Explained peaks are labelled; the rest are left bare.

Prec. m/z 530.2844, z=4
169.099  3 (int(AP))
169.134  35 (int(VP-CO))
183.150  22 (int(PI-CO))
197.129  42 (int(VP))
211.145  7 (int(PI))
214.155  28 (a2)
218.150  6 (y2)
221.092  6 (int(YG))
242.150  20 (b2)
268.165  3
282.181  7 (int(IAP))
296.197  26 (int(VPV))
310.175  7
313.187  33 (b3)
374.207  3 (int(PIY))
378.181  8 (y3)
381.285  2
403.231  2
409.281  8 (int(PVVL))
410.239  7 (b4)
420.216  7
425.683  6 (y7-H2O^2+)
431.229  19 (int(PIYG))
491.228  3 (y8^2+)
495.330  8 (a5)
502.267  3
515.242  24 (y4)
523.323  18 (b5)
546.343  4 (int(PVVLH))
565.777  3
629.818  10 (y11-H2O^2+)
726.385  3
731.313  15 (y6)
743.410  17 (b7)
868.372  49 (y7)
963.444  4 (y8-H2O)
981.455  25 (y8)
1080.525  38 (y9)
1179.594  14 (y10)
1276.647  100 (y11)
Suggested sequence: (cam)-AIAPIYGVPVVLHTDHC(cam)AK (confidence 0.75) / anything else (confidence 0.25)
Measured neutral mass: 2117.108 Da

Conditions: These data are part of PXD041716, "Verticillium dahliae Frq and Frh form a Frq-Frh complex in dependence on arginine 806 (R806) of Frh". The material is from Verticillium dahliae JR2. Sample conditions: strain: JR2; material: mycelium; medium: simulated xylem medium; time: 2 days; extract: GFP pull-down eluate. The proteins were cleaved with trypsin. Mass spectrometer used: Q Exactive HF. Note that fragments of known charge are reported as if singly charged.